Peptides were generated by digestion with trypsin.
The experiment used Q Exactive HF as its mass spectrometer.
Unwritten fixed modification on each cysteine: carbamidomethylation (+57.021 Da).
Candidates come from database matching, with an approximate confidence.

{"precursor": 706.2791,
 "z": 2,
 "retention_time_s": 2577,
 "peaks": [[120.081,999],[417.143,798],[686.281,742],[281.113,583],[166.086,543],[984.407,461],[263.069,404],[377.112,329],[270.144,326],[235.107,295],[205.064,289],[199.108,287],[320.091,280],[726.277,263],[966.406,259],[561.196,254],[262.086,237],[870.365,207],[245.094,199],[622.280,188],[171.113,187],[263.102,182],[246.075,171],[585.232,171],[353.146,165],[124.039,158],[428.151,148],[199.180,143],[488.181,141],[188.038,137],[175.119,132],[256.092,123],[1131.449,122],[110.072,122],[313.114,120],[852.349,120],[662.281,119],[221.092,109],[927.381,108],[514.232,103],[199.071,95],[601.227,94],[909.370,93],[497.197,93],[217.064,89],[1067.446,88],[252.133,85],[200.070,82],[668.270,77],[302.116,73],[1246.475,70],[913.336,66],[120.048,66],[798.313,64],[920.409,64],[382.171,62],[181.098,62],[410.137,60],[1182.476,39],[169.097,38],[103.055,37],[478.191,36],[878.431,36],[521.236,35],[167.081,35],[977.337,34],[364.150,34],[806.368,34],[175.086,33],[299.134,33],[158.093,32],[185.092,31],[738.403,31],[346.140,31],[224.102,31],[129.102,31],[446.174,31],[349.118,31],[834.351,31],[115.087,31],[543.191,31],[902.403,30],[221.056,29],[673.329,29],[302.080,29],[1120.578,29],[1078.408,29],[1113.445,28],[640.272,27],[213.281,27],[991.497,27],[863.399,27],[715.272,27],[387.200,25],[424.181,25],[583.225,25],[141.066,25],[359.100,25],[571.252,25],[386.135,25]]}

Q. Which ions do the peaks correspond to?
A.
166.09 y1
281.11 y2
428.15 y3
726.28 y7
199.11 b2
270.14 b3
514.23 b5
571.25 b6
686.28 b7
870.37 b9
927.38 b10
984.41 b11
1131.45 b12
1246.48 b13
263.10 y2-H2O
364.15 y3-CH4SO
410.14 y3-H2O
478.19 y5-CH4SO
662.28 y7-CH4SO
1078.41 y11-CH4SO
181.10 b2-H2O
252.13 b3-H2O
622.28 b7-CH4SO
668.27 b7-H2O
806.37 b9-CH4SO
852.35 b9-H2O
909.37 b10-H2O
920.41 b11-CH4SO
966.41 b11-H2O
1067.45 b12-CH4SO
1182.48 b13-CH4SO
171.11 a2
167.08 int. PS-H2O
169.10 int. PA
185.09 int. PS
205.06 int. M(ox)G
245.09 int. PM(ox)
262.09 int. GGM(ox)
263.07 int. M(ox)D
299.13 int. PSGG
302.12 int. PM(ox)G
320.09 int. M(ox)GD
349.12 int. SGGM(ox)
377.11 int. GGM(ox)D
417.14 int. PM(ox)GD
561.20 int. PSGGM(ox)D
585.23 int. PAPM(ox)GD
601.23 int. PM(ox)GDPS
120.08 imm. F

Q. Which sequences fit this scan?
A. TPAPM(ox)GDPSGGM(ox)DF 98%

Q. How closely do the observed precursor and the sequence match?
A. The m/z should be 706.2789 in theory, so the error is +0.3 ppm.